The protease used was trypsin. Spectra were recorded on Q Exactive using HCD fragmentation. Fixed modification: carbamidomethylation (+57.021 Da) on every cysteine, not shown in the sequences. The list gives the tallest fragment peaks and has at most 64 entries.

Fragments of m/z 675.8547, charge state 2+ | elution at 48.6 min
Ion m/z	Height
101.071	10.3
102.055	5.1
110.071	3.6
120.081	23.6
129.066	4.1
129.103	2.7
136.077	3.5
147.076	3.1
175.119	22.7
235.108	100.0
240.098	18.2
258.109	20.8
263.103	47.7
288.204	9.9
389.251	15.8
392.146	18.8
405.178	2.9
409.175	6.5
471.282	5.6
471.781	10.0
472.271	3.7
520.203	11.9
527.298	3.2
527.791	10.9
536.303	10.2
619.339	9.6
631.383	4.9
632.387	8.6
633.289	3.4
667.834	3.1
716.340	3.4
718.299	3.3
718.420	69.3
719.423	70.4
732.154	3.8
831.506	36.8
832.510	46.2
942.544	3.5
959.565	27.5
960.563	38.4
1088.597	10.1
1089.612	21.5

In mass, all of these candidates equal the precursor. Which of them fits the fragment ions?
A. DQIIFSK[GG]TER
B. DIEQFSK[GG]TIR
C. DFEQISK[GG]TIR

Choose C, DFEQISK[GG]TIR. The number of matched b and y ions is 1 for A, 6 for B and 12 for C.

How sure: near certain
Interpreted peaks:
101.071 → imm. Q
102.055 → imm. E
120.081 → imm. F
175.119 → y1
235.108 → a2
240.098 → int EQ-18
258.109 → int EQ
263.103 → b2
288.204 → y2
389.251 → y3
392.146 → b3
405.178 → int FEQ
471.282 → y7-18^2+
520.203 → b4
631.383 → y4
633.289 → b5
718.420 → y5
831.506 → y6
942.544 → y7-17
959.565 → y7
1088.597 → y8